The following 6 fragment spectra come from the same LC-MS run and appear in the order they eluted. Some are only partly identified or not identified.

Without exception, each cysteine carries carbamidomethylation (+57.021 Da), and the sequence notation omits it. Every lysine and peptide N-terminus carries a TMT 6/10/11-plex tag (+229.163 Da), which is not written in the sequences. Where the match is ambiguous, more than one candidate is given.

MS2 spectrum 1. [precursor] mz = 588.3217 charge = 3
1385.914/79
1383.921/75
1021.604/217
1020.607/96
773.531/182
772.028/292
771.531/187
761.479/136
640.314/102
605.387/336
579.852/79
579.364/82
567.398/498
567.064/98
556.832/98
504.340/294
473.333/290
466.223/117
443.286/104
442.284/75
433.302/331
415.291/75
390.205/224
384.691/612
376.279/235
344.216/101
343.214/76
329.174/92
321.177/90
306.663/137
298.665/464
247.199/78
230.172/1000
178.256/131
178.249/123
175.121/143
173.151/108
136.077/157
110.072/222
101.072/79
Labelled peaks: 376.279 y1 +K; 433.302 y2 +G; 504.340 y3 +A; 605.387 y4 +T; 761.479 y6 +GV; 390.205 b1 +C; 640.314 b3 +P[+15.9949]H; 384.691 b4^2 +Q; 466.223 b5^2 +Y; 415.291 y2-H2O; 344.216 y5-NH3^2; 101.072 immonium Q; 110.072 immonium H; 136.077 immonium Y; 230.172 whole tag
Best match: CP[+15.9949]HQYAGVTAGK (0.40); else CPH[+15.9949]QYAGVTAGK (0.35); else other (0.25)

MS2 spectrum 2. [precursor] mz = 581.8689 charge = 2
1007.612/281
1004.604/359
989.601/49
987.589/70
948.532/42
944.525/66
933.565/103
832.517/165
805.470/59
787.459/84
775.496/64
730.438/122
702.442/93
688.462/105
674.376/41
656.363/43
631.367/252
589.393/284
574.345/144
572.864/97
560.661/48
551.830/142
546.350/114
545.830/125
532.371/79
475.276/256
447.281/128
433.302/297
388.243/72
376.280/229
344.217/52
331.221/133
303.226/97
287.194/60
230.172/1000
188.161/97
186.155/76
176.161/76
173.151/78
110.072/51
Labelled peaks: 376.280 y1 +K; 433.302 y2 +G; 532.371 y3 +V; 589.393 y4 +G; 688.462 y5 +V; 775.496 y6 +S; 832.517 y7 +G; 331.221 b1 +T; 388.243 b2 +G; 475.276 b3 +S; 574.345 b4 +V; 631.367 b5 +G; 730.438 b6 +V; 787.459 b7 +G; 303.226 a1; 447.281 a3; 546.350 a4; 702.442 a6; 572.864 precursor-H2O^2; 230.172 whole tag
Best match: TGSVGVGK (0.99)
Error: +9.4 ppm
Intensity explained: 67%
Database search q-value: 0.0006
Order taken from the database: none

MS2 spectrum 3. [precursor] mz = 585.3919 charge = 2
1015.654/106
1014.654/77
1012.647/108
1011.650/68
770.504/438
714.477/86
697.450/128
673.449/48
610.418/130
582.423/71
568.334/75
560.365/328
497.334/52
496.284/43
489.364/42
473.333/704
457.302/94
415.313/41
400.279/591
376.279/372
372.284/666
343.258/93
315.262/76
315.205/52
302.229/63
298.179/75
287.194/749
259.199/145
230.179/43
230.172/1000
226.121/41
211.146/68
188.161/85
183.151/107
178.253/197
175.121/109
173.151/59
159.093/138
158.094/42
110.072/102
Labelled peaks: 376.279 y1 +K; 473.333 y2 +P; 560.365 y3 +S; 673.449 y4 +I; 770.504 y5 +P; 287.194 b1 +G; 400.279 b2 +I; 497.334 b3 +P; 610.418 b4 +I; 697.450 b5 +S; 259.199 a1; 372.284 a2; 582.423 a4; 183.151 int(IP-CO); 211.146 int(IP); 298.179 int(PIS); 230.172 whole tag
Best match: GIPISPK (0.99)
Error: +9.1 ppm
Intensity explained: 76%
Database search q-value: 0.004
Order taken from the database: none

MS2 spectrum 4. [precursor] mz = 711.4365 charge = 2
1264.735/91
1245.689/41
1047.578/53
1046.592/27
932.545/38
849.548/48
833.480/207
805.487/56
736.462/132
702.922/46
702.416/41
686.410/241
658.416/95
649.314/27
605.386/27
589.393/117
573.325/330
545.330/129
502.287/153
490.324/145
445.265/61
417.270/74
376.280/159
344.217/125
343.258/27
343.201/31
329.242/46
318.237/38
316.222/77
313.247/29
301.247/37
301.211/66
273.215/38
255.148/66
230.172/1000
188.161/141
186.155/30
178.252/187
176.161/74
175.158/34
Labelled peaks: 376.280 y1 +K; 490.324 y2 +N; 589.393 y3 +V; 736.462 y4 +F; 849.548 y5 +I; 344.217 b1 +N; 445.265 b2 +T; 502.287 b3 +G; 573.325 b4 +A; 686.410 b5 +I; 833.480 b6 +F; 932.545 b7 +V; 1046.592 b8 +N; 316.222 a1; 417.270 a2; 545.330 a4; 658.416 a5; 805.487 a6; 702.922 precursor-NH3^2; 343.201 int(TGAI); 230.172 whole tag
Best match: NTGAIFVNK (0.99)
Error: +9.9 ppm
Intensity explained: 75%
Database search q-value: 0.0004
Order taken from the database: none

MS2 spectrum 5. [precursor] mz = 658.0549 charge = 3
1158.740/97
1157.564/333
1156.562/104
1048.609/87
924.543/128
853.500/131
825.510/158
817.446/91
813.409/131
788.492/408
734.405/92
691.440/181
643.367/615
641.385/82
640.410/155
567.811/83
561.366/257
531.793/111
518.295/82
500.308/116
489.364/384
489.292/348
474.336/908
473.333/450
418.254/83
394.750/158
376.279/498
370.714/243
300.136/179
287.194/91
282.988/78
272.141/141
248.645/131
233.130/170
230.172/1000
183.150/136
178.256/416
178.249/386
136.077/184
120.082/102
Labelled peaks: 376.279 y1 +K; 489.364 y2 +I; 691.440 y3 +W[+15.9949]; 788.492 y4 +P; 394.750 y4^2; 1048.609 y6 +PY; 418.254 b2 +TS; 489.292 b3 +A; 643.367 b5 +PG; 853.500 b7 +PI; 924.543 b8 +A; 825.510 a7; 136.077 immonium Y; 230.172 whole tag
Best match: TSAPGPIAPYPW[+15.9949]IK (0.75); else other (0.25)

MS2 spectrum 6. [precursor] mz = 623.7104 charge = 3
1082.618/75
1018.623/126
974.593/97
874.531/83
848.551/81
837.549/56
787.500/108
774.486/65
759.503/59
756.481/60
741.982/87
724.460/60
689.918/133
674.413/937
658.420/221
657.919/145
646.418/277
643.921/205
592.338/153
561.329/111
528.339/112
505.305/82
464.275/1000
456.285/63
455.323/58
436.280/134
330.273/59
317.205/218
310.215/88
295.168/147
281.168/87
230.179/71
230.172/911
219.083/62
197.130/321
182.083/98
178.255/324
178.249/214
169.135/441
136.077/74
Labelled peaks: 182.083 y1 +Y; 295.168 y2 +L; 848.551 y5 +KPV; 1082.618 y7 +SM[+15.9949]; 317.205 b1 +S; 464.275 b2 +F; 561.329 b3 +P; 674.413 b4 +L; 787.500 b5 +L; 874.531 b6 +S; 689.918 b8^2 +M[+15.9949]K; 1018.623 y7-CH4SO; 436.280 a2; 646.418 a4; 759.503 a5; 169.135 int(PV-CO); 197.130 int(PV); 310.215 int(PVL); 455.323 int(KP); 505.305 int(M[+15.9949]K); 592.338 int(SM[+15.9949]K); 136.077 immonium Y; 230.172 whole tag
Best match: SFPLLSM[+15.9949]KPVLY (0.99)
Error: +11.0 ppm
Intensity explained: 74%
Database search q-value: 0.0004
Order taken from the database: P9-V10

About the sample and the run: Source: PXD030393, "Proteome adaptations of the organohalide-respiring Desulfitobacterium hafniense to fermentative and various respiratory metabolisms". Biological source: Desulfitobacterium hafniense DCB-2. The sample: strain: DCB-2; material: cells; extract: OFF-Gel peptide fraction; fraction: 12. Peptides were generated by digestion with trypsin. The fragmentation method was HCD, and the measurements were made on Orbitrap Fusion Lumos.